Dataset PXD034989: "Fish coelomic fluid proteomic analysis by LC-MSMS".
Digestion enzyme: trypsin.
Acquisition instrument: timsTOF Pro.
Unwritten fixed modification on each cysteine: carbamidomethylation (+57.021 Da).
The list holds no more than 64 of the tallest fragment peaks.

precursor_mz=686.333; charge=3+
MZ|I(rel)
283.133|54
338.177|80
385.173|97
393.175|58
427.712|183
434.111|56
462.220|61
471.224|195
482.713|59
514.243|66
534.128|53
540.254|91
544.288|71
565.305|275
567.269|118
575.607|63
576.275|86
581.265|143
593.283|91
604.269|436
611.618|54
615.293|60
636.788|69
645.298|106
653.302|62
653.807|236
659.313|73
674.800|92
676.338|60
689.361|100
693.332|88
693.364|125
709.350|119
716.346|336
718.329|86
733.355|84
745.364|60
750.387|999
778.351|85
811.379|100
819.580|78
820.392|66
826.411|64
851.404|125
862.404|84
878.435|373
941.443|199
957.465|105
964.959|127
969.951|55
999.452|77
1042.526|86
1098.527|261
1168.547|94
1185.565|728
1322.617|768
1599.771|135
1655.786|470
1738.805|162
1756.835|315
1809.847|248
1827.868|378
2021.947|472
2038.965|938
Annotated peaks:
750.387  y6
1322.617  y11
1185.565  y10
1655.786  y14
604.269  b6-H2O
1827.868  y16
878.435  y7
1756.835  y15
565.305  y4
1098.527  y9
1809.847  y16-H2O
941.443  b9-H2O
471.224  b9-H2O(2+)
427.712  b8-H2O(2+)
1738.805  y15-H2O
581.265  b11-H2O(2+)
964.959  y17(2+)
693.364  y5
851.404  b16-H2O(2+)
709.350  y12-H2O(2+)
645.298  b12-H2O(2+)
385.173  b4-NH3
593.283  y10(2+)
718.329  b7-NH3
733.355  y6-NH3
338.177  y2
999.452  b10-NH3
653.302  y11-NH3(2+)
676.338  y5-NH3
393.175  ATGY internal
Proposed sequence: QTATGYLHSGYQGQLNYR
Confidence: confident
Alternatives: none
Mods: none
Molecular formula: C90H133N27O29
Calculated monoisotopic mass: 2055.9763 Da
Measured neutral mass: 2055.977 Da
Stretches of unproven order: G5-L7, G10-Y11, L15-N16, Y17-R18